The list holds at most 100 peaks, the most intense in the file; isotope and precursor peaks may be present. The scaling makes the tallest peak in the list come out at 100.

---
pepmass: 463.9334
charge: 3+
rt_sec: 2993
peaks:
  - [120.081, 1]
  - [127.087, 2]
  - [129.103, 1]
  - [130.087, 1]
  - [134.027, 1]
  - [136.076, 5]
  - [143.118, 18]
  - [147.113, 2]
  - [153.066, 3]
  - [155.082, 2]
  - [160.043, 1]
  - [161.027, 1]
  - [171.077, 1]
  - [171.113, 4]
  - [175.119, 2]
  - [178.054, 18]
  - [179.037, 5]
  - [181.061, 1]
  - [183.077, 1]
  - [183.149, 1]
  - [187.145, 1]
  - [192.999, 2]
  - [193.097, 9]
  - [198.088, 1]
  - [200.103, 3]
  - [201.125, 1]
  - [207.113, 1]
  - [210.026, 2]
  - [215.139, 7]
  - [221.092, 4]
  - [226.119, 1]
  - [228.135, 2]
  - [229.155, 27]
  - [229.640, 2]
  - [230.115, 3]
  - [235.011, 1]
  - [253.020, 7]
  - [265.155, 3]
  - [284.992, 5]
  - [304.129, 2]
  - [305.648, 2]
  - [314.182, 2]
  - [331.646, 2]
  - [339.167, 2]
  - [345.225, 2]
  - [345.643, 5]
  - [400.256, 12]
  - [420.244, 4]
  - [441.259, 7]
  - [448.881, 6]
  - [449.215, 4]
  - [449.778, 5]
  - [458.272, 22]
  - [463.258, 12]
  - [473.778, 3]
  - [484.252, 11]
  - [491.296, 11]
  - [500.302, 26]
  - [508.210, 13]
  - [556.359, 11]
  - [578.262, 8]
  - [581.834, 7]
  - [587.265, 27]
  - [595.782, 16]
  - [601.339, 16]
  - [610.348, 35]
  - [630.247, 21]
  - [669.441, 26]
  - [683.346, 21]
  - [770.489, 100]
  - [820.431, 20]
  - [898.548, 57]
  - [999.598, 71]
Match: GLGYTQTLRPGVK
Estimated confidence: 99%
PTMs: none; Formula: C62H104N18O18; Precursor mass error: +0.6 ppm; Explained intensity: 63%; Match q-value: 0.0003; From protein: Non-selective voltage-gated ion channel VDAC3 (VDAC3, Q9Y277); Protein's organism: Homo sapiens; Peptide ends: one end was not made by the enzyme
What each peak is: 127.087 is int. PG-CO, 129.103 is y1-H2O, 130.087 is y1-NH3, 136.076 is imm. Y, 143.118 is a2, 147.113 is y1, 155.082 is int. PG, 171.113 is b2, 187.145 is int. TL-CO, 193.097 is int. GY-CO, 215.139 is int. TL, 221.092 is int. GY, 228.135 is b3, 229.155 is y2-NH3, 230.115 is int. TQ, 400.256 is y4, 449.778 is y8(2+), 491.296 is y9-H2O(2+), 500.302 is y9(2+), 556.359 is y5, 581.834 is y10(2+), 601.339 is y11-H2O(2+), 610.348 is y11(2+), 669.441 is y6, 770.489 is y7, 898.548 is y8, 999.598 is y9

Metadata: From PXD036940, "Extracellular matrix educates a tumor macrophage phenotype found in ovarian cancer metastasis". Sample organism: Homo sapiens. Sample conditions: clinical group: ovarian cancer metastasis; extract: ECM enrichment, urea solubilization, trypsin digest. The digestion used trypsin. Acquired on Q Exactive.